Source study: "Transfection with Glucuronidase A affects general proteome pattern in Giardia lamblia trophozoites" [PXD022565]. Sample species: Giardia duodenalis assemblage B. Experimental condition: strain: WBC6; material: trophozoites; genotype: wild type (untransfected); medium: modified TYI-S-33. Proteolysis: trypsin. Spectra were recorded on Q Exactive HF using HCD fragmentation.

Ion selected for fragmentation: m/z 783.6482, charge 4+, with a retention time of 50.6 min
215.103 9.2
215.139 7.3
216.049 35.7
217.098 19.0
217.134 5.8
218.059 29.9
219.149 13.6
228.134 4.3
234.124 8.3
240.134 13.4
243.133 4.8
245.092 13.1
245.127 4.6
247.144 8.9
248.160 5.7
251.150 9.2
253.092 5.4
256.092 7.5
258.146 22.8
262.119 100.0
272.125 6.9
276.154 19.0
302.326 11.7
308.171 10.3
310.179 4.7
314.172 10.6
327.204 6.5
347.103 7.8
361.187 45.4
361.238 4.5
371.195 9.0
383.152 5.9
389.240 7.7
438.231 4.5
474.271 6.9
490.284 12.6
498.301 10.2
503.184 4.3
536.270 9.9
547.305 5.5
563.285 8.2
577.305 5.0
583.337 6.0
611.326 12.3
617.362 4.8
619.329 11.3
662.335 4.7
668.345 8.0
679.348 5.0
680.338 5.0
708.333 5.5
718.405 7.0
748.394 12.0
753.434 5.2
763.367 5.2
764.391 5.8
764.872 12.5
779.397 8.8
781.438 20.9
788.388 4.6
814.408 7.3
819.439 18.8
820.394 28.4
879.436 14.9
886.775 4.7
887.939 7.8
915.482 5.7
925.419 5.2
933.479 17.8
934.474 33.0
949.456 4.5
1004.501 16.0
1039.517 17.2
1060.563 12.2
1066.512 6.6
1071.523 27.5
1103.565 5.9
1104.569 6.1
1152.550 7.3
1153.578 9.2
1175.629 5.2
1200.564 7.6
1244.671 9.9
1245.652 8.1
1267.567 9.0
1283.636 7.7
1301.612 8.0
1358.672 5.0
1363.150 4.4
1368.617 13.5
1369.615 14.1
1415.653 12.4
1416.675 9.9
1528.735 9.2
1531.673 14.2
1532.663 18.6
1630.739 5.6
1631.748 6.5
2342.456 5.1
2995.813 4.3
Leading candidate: FNVLHGIKEDGFFVLNTEHDTVETLEK
P(correct): 0.99
Also possible: none in contention
PTMs: none
Calculated mass: 3130.5611 Da
Share of listed intensity explained: 52%
Backbone bonds with an ion: 21 of 26
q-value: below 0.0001
Observed mass: 3130.564 Da
Residues the ladder does not order: F1-N2, K8-D10, G11-F12, E26-K27
Labelled peaks: 215.139: int TL; 219.149: int FV-CO; 228.134: int LN; 234.124: a2; 243.133: int LE; 245.092: b2-NH3; 247.144: int FV; 251.150: int LH; 253.092: int HD; 258.146: y2-H2O; 262.119: b2; 276.154: y2; 308.171: int LHG; 327.204: int NVL; 361.187: b3; 389.240: y3; 474.271: b4; 490.284: y4; 536.270: y9++; 577.305: b10++; 611.326: b5; 619.329: y5; 668.345: b6; 679.348: b12++; 708.333: y12++; 718.405: y6; 753.434: a7; 764.872: y13++; 779.397: prec-NH3++++; 781.438: b7; 814.408: y14++; 819.439: y7; 879.436: y15-NH3++; 886.775: y23+++; 887.939: y15++; 934.474: y8; 1071.523: y9; 1153.578: b10; 1200.564: y10; 1283.636: y11-H2O; 1301.612: y11; 1363.150: b24-H2O++; 1415.653: y12; 1528.735: y13